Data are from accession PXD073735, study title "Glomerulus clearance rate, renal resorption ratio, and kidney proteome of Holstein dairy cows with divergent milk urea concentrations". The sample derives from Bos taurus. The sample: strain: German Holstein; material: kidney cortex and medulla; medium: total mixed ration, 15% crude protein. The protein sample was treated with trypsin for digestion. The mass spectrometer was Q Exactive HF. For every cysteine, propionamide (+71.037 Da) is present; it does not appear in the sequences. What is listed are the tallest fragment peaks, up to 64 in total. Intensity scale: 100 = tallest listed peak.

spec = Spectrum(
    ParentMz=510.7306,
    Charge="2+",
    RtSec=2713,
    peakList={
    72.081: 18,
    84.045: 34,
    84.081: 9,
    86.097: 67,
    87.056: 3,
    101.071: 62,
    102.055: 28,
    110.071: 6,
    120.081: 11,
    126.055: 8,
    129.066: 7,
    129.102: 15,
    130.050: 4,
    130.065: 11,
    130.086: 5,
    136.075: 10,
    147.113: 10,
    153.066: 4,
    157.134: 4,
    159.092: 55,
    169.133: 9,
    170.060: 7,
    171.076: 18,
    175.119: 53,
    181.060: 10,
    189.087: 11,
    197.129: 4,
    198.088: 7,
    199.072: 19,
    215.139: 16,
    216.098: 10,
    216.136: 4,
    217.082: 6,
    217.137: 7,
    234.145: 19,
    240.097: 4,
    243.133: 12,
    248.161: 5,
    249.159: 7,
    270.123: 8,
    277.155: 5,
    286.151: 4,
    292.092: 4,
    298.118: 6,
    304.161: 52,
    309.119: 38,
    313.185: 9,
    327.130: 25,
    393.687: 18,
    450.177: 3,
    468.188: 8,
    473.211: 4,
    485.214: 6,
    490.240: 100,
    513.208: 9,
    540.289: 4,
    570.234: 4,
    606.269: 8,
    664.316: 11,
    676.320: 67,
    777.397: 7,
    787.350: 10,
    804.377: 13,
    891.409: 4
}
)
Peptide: ESQWWER (0.99)
Molecular formula: C46H61N13O14
Taxon: Bos taurus
Order not fixed by the main ion series: none
Explained peaks: 175.119 y1 | 304.161 y2 | 490.240 y3 | 676.320 y4 | 804.377 y5 | 891.409 y6 | 217.082 b2 | 286.151 y2-18 | 473.211 y3-17 | 787.350 y5-17 | 393.687 y5-18^2+ | 199.072 b2-18 | 327.130 b3-18 | 513.208 b4-18 | 102.055 a1 | 189.087 a2 | 198.088 int. SQ-18 | 216.098 int. SQ | 84.045 E-18 immonium | 101.071 Q immonium | 159.092 W immonium